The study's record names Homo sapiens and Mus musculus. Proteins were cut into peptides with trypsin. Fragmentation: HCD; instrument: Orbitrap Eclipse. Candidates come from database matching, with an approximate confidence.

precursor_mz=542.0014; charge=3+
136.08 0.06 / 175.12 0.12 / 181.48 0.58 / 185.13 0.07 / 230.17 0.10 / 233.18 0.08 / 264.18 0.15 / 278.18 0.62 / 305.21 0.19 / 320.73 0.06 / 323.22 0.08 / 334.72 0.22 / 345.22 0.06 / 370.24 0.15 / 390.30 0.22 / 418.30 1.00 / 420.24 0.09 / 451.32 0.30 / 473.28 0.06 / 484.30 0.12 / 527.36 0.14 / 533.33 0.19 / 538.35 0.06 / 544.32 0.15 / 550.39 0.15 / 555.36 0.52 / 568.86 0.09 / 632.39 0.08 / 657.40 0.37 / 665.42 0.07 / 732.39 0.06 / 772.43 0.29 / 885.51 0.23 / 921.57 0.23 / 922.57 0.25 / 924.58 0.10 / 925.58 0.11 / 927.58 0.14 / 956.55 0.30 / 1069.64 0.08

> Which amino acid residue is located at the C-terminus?
Arginine (R).

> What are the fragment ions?
175.12 (y1), 345.22 (y3), 473.28 (y4), 544.32 (y5), 657.40 (y6), 772.43 (y7), 885.51 (y8), 956.55 (y9), 1069.64 (y10), 418.30 (b1), 555.36 (b2), 278.18 (b2 2+), 334.72 (b3 2+), 370.24 (b4 2+), 484.30 (b6 2+), 390.30 (a1), 527.36 (a2), 185.13 (LA internal), 305.21 (intact tag)

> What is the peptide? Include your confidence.
  [TMTpro]-LHLALDIAQGLR: very strong, 99%